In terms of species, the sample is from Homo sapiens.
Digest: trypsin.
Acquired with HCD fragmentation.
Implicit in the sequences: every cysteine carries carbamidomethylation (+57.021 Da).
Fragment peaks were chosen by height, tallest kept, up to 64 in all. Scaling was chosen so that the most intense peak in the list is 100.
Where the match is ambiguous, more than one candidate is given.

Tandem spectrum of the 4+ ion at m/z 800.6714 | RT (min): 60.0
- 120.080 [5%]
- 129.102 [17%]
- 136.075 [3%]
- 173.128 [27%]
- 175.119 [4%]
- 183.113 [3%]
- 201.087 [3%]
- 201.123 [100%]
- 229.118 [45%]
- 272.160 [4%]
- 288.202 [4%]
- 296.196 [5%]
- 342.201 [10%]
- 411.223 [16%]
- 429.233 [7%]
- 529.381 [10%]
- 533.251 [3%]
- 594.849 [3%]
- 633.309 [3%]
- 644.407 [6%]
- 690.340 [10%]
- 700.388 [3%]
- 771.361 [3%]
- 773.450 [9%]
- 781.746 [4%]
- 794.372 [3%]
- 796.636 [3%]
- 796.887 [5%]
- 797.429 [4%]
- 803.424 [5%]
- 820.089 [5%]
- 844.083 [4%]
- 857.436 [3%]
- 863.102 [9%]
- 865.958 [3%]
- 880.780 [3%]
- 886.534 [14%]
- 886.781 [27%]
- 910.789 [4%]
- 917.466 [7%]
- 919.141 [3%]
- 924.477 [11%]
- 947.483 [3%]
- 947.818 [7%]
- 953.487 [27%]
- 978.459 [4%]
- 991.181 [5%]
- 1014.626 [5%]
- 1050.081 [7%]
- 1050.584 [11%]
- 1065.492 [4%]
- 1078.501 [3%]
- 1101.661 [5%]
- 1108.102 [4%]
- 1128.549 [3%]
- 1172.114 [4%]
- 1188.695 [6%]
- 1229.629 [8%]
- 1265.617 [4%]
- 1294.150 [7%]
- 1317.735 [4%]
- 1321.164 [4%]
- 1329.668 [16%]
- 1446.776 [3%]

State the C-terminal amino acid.
That is lysine (K).

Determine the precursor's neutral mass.
3198.656 Da, i.e. (m/z − 1.00728) × 4.

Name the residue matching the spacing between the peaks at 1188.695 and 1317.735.
The peaks are 129.040 apart, matching glutamate (E) with residue mass 129.043.

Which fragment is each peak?
120.080: Imm-F, 129.102: y1-H2O, 201.087: internal AE, 201.123: a2, 229.118: b2, 272.160: internal SIA, 342.201: b3, 411.223: b4-H2O, 429.233: b4, 529.381: y4, 594.849: y10^2, 644.407: y5, 700.388: y17^3, 773.450: y6, 781.746: y19^3, 797.429: y13^2, 820.089: y20^3, 863.102: y21^3, 865.958: y14^2, 886.534: y7, 886.781: y22^3, 924.477: y23^3, 953.487: y24^3, 991.181: y25^3, 1014.626: y8, 1050.081: y17^2, 1050.584: y17^2 M+1, 1101.661: y9, 1172.114: y19^2, 1188.695: y10, 1229.629: y20^2, 1294.150: y21^2, 1317.735: y11, 1321.164: y22-NH3^2, 1329.668: y22^2, 1446.776: y12

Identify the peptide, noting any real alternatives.
DIISIAEDEDLRVHFEESSKLEDLLRK, very high, 99%

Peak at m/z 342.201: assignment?
The signal at m/z 342.201 is annotated b3: the first 3 residues (DII), charge 1+.

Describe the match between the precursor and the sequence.
The theoretical value, m/z 800.6675, yields a relative error of +4.9 ppm.

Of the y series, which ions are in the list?
y4, y5, y6, y7, y8, y9, y10, y11, y12, y13, y14, y17, y19, y20, y21, y22, y23, y24 and y25.

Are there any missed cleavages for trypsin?
The sequence shows 3: after R12, K20 and R26.